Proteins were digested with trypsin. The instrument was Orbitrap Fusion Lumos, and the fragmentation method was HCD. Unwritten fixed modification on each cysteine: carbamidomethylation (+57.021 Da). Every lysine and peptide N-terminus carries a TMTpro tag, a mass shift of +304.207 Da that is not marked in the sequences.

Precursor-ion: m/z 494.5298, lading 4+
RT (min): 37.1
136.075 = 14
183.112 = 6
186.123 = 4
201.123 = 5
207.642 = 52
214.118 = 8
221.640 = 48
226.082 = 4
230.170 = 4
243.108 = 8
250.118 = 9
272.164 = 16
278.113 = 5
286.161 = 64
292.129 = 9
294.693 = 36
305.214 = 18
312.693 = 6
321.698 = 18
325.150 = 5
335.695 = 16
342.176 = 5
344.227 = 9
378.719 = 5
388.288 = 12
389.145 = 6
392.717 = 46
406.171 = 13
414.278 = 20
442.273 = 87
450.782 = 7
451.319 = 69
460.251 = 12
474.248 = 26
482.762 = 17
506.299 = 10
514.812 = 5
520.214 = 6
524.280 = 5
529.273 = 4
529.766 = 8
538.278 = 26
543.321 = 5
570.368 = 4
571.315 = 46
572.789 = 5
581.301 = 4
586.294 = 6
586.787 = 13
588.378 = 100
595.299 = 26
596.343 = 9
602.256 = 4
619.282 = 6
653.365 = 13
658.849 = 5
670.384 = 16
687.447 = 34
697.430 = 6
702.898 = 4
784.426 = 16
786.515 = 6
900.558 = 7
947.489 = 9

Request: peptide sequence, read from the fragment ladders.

Given a precursor m/z of 494.5298 and a charge of 4+, the neutral mass equals 1974.090 Da.

The y-ion series, read from the C-terminus, with a start of 19.018 (water plus a proton):
y1 451.319: +432.301 = K(+304.21)
y2 588.378: +137.059 = H
y3 687.447: +99.069 = V
y4 786.515: +99.068 = V
y5 900.558: +114.043 = N
From the end of the y ladder to the whole peptide (MH+): 1074.54 = a gap of unknown composition

Start at 1.007 (a proton) and follow the b series from the N-terminus:
b1 442.273: +441.266 = H with the terminal +304.21
b2 571.315: +129.042 = E
b3 670.384: +99.069 = V
b4 784.426: +114.042 = N
b5 947.489: +163.063 = Y

From b 947.489, y 900.558 and the neutral mass: 128.06 = Q

matched_peptide = HEVNYQNVVHK; calculated_mass = 1974.093 Da.

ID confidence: 0.99
Fragment assignments: 451.319: y1 | 588.378: y2 | 294.693: y2^2 | 687.447: y3 | 344.227: y3^2 | 786.515: y4 | 900.558: y5 | 450.782: y5^2 | 514.812: y6^2 | 596.343: y7^2 | 653.365: y8^2 | 702.898: y9^2 | 442.273: b1 | 221.640: b1^2 | 571.315: b2 | 286.161: b2^2 | 670.384: b3 | 335.695: b3^2 | 784.426: b4 | 392.717: b4^2 | 947.489: b5 | 474.248: b5^2 | 538.278: b6^2 | 595.299: b7^2 | 570.368: y2-H2O | 506.299: y6-NH3^2 | 529.273: b6-H2O^2 | 529.766: b6-NH3^2 | 586.294: b7-H2O^2 | 586.787: b7-NH3^2 | 414.278: a1 | 543.321: a2 | 186.123: int. VN-CO | 214.118: int. VN | 243.108: int. QN | 250.118: int. NY-CO | 278.113: int. NY | 292.129: int. YQ | 342.176: int. QNV | 406.171: int. NYQ | 520.214: int. NYQN | 136.075: imm(Y) | 305.214: intact tag